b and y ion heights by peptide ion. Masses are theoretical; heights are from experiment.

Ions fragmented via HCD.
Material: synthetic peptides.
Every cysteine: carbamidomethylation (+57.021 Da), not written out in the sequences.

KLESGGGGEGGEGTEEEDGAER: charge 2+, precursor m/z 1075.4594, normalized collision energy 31
m=175.119 i=21 "y1";
m=242.186 i=12 "b2";
m=304.162 i=6 "y2";
m=371.229 i=23 "b3";
m=432.220 i=100 "y4";
m=458.261 i=9 "b4";
m=547.247 i=26 "y5";
m=572.304 i=6 "b6";
m=629.325 i=6 "b7";
m=676.290 i=29 "y6";
m=761.300 i=6 "y15²⁺";
m=805.332 i=19 "y7";
m=815.389 i=27 "b9";
m=872.411 i=7 "b10";
m=890.349 i=6 "y19²⁺";
m=934.375 i=14 "y8";
m=954.870 i=6 "y20²⁺";
m=1035.422 i=9 "y9";
m=1058.475 i=22 "b12";
m=1092.444 i=60 "y10";
m=1216.544 i=7 "b14";
m=1221.487 i=10 "y11";
m=1278.508 i=17 "y12";
m=1335.530 i=53 "y13";
m=1345.587 i=5 "b15";
m=1464.572 i=14 "y14";
m=1474.629 i=8 "b16";
m=1521.594 i=10 "y15";
m=1578.615 i=13 "y16";
m=1635.636 i=15 "y17";
m=1692.658 i=27 "y18";
m=1718.699 i=28 "b18";
m=1779.690 i=31 "y19";
m=1908.733 i=18 "y20";
m=1975.800 i=7 "b21"

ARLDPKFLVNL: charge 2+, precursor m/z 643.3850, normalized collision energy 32
m=132.102 i=2 "y1";
m=246.145 i=20 "y2";
m=341.206 i=3 "b6²⁺";
m=345.213 i=5 "y3";
m=414.740 i=12 "b7²⁺";
m=456.257 i=100 "b4";
m=471.282 i=26 "b8²⁺";
m=520.816 i=19 "b9²⁺";
m=553.309 i=4 "b5";
m=577.838 i=8 "b10²⁺";
m=681.404 i=19 "b6";
m=828.473 i=12 "b7";
m=830.513 i=13 "y7";
m=941.557 i=18 "b8";
m=1040.625 i=16 "b9"

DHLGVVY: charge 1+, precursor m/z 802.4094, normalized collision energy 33
m=182.081 i=1 "y1";
m=253.093 i=100 "b2";
m=281.150 i=4 "y2";
m=366.177 i=49 "b3";
m=423.199 i=60 "b4";
m=522.267 i=45 "b5";
m=621.336 i=14 "b6";
m=687.382 i=1 "y6"

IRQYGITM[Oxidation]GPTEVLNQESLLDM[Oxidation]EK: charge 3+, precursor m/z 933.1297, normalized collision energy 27
m=147.113 i=9 "y1";
m=270.192 i=8 "b2";
m=276.155 i=11 "y2";
m=398.251 i=11 "b3";
m=423.191 i=37 "y3";
m=518.766 i=6 "b9²⁺";
m=538.218 i=69 "y4";
m=554.763 i=5 "y9²⁺";
m=561.314 i=24 "b4";
m=567.292 i=5 "b10²⁺";
m=617.816 i=14 "b11²⁺";
m=618.336 i=20 "b5";
m=651.302 i=59 "y5";
m=668.327 i=29 "y11²⁺";
m=682.337 i=78 "b12²⁺";
m=717.861 i=28 "y12²⁺";
m=731.420 i=100 "b6";
m=731.872 i=49 "b13²⁺";
m=764.386 i=28 "y6";
m=788.414 i=17 "b14²⁺";
m=832.468 i=25 "b7";
m=845.435 i=13 "b15²⁺";
m=851.418 i=71 "y7";
m=881.432 i=5 "y15²⁺";
m=909.464 i=19 "b16²⁺";
m=973.986 i=11 "b17²⁺";
m=979.503 i=54 "b8";
m=980.461 i=60 "y8";
m=1017.502 i=5 "b18²⁺";
m=1036.524 i=38 "b9";
m=1108.519 i=30 "y9";
m=1222.562 i=96 "y10";
m=1234.625 i=6 "b11";
m=1335.646 i=68 "y11";
m=1363.667 i=28 "b12";
m=1434.714 i=28 "y12";
m=1462.736 i=35 "b13";
m=1563.757 i=5 "y13";
m=1575.820 i=14 "b14";
m=1689.863 i=7 "b15"

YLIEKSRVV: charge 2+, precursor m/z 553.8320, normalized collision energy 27
m=217.155 i=2 "y2";
m=277.155 i=83 "b2";
m=294.695 i=2 "y5²⁺";
m=359.216 i=5 "y6²⁺";
m=373.256 i=4 "y3";
m=390.239 i=14 "b3";
m=415.758 i=98 "y7²⁺";
m=445.758 i=17 "b7²⁺";
m=460.288 i=30 "y4";
m=472.300 i=40 "y8²⁺";
m=495.293 i=22 "b8²⁺";
m=519.281 i=9 "b4";
m=588.383 i=43 "y5";
m=647.376 i=2 "b5";
m=717.425 i=89 "y6";
m=830.509 i=100 "y7";
m=890.509 i=3 "b7";
m=943.594 i=5 "y8"